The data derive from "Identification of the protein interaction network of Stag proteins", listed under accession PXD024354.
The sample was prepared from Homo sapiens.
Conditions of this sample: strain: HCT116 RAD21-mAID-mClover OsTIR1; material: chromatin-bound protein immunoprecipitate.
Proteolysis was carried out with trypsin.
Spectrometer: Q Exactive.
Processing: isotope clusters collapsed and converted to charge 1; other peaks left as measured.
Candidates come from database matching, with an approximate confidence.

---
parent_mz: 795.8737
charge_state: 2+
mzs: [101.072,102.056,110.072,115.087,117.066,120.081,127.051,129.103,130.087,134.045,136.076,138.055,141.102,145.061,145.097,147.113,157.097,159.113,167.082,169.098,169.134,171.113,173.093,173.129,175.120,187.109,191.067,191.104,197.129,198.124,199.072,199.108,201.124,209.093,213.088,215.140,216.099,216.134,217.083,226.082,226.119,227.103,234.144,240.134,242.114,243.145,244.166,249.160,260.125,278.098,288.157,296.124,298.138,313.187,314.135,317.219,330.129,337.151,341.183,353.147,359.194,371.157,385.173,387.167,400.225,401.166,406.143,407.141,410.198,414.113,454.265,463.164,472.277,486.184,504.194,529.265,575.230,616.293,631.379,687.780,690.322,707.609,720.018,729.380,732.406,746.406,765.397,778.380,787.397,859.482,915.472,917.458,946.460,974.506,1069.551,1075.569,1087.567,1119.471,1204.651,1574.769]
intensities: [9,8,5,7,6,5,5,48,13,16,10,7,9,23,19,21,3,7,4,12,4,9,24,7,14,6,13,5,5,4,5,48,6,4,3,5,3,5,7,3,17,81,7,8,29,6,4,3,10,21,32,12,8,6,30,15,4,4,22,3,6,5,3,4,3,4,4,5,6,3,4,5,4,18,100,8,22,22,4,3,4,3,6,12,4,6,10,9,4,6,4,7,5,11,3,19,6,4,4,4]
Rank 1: TASVLSKDDVAPESGD
Estimated confidence: 0.90
Molecular formula: C65H107N17O29 | Share of listed intensity explained: 37% | Bonds covered: 11 of 15 | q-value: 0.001 | Measured neutral mass: 1589.733 Da
Annotation: 134.045 is y1, 191.067 is y2, 278.098 is y3, 407.141 is y4, 504.194 is y5, 575.230 is y6, 1119.471 is y11, 173.093 is b2, 260.125 is b3, 359.194 is b4, 472.277 is b5, 917.458 is b9, 1087.567 is b11, 486.184 is y5-H2O, 242.114 is b3-H2O, 341.183 is b4-H2O, 454.265 is b5-H2O, 1069.551 is b11-H2O, 145.097 is a2, 296.124 is int(PES-H2O), 298.138 is int(APE), 314.135 is int(PES), 330.129 is int(DDV), 371.157 is int(PESG), 385.173 is int(APES), 401.166 is int(DDVA), 102.056 is imm(E)